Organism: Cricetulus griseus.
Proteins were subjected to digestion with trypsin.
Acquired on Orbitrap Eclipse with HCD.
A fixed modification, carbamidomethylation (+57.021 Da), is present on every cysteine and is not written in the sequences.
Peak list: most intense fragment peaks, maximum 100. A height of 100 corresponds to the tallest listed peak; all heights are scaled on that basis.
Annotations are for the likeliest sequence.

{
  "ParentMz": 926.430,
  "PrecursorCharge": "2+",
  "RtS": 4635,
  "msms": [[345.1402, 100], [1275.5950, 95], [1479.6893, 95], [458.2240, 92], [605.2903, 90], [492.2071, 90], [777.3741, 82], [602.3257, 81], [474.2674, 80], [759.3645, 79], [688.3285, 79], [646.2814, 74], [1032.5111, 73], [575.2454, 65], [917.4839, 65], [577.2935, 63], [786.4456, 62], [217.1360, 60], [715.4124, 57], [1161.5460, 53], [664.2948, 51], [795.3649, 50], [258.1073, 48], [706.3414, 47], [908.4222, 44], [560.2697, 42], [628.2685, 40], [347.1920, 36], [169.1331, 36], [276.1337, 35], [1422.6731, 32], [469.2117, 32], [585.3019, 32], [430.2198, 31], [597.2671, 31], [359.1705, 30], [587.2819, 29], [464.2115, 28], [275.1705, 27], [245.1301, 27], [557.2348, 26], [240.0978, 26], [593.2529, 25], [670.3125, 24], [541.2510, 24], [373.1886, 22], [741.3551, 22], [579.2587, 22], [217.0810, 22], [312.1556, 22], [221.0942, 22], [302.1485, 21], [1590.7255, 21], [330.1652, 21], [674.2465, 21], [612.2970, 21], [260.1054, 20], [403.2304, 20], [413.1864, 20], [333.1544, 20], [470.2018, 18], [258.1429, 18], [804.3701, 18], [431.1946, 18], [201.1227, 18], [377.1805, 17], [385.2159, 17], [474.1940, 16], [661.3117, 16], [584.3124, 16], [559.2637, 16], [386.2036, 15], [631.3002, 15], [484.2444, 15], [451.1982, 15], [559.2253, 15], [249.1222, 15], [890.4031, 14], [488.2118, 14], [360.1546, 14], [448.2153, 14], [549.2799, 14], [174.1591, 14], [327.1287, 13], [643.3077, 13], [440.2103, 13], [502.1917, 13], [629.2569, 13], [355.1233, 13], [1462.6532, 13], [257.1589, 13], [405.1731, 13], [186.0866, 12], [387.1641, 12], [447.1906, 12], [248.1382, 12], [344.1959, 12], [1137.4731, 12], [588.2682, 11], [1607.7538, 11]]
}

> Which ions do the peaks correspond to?
y(2) +QK 275.1705
y(3) +Q 403.2304
y(4) +A 474.2674
y(5) +Q 602.3257
y(6) +I 715.4124
y(7) +A 786.4456
y(8) +M 917.4839
y(9) +D 1032.5111
y(10) +E 1161.5460
y(11) +N 1275.5950
y(12) +F 1422.6731
y(13) +G 1479.6893
y(14) +Q 1607.7538
y(14)^2 804.3701
b(2) +LM 245.1301
b(3) +Q 373.1886
b(4) +G 430.2198
b(10) 1137.4731
y(2)-H2O 257.1589
y(2)-NH3 258.1429
y(3)-H2O 385.2159
y(3)-NH3 386.2036
y(5)-NH3 585.3019
y(13)-NH3 1462.6532
y(14)-NH3 1590.7255
y(14)-H2O^2 795.3649
b(4)-NH3 413.1864
b(5)-H2O 559.2637
a(2) 217.1360
int(QGF) 333.1544
int(DMAI) 431.1946

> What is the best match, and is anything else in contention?
LMQGFNEDMAIQAQQK
Estimated confidence: very likely, 90%
Competing matches: none in contention

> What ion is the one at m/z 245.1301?
What appears at m/z 245.1301 is b(2), namely the first 2 residues (LM), charge 1+.

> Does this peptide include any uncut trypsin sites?
No.

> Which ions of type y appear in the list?
y2, y3, y4, y5, y6, y7, y8, y9, y10, y11, y12, y13 and y14.

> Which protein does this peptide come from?
Histone acetyltransferase type B catalytic subunit (Hat1, A0A8C2LIU2), residues 305 to 320 (shared; other genes: 1).